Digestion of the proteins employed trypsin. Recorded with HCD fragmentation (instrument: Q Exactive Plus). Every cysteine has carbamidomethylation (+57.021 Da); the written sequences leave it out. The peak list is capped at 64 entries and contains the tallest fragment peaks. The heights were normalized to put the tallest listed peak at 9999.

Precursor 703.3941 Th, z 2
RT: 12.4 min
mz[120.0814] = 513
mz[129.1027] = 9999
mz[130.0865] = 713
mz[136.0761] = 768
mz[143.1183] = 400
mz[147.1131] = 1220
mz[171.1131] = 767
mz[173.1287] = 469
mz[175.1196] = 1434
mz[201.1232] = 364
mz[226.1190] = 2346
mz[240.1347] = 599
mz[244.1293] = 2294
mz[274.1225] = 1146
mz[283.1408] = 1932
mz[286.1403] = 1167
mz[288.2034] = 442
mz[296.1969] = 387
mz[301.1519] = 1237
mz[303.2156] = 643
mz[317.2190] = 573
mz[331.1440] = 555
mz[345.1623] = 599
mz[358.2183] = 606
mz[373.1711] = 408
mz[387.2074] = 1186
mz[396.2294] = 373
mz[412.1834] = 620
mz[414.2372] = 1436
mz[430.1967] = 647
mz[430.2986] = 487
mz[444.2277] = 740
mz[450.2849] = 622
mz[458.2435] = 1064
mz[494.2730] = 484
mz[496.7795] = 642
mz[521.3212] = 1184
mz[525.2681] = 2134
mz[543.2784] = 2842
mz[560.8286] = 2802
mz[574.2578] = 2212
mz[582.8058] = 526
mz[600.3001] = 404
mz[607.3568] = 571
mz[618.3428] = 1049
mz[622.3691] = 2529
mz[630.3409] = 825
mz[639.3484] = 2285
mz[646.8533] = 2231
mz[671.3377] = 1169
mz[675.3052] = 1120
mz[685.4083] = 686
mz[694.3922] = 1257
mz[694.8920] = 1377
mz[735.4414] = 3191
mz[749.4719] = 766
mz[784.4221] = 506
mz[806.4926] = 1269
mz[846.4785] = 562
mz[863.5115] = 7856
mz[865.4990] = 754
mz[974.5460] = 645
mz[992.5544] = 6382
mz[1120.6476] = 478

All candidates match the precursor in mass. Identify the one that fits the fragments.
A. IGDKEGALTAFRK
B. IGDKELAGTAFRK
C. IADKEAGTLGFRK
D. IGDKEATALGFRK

Answer: A
b and y ion matches: 21 for A, 18 for B, 5 for C and 15 for D.

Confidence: 0.99
Explained peaks: 120.0814 (F immonium), 129.1027 (y1-H2O+), 130.0865 (y1-NH3+), 143.1183 (a2+), 147.1131 (y1+), 171.1131 (b2+), 244.1293 (internal DK), 286.1403 (b3+), 301.1519 (internal GDK), 303.2156 (y2+), 373.1711 (internal DKE), 396.2294 (b4-H2O+), 414.2372 (b4+), 430.1967 (internal GDKE), 450.2849 (y3+), 496.7795 (y9++), 521.3212 (y4+), 525.2681 (b5-H2O+), 543.2784 (b5+), 560.8286 (y10++), 600.3001 (b6+), 618.3428 (y11++), 622.3691 (y5+), 630.3409 (b12++), 646.8533 (y12++), 671.3377 (b7+), 694.3922 (parent-H2O++), 694.8920 (parent-H2O++ iso1), 784.4221 (b8+), 806.4926 (y7+), 846.4785 (y8-NH3+), 863.5115 (y8+), 974.5460 (y9-H2O+), 992.5544 (y9+), 1120.6476 (y10+)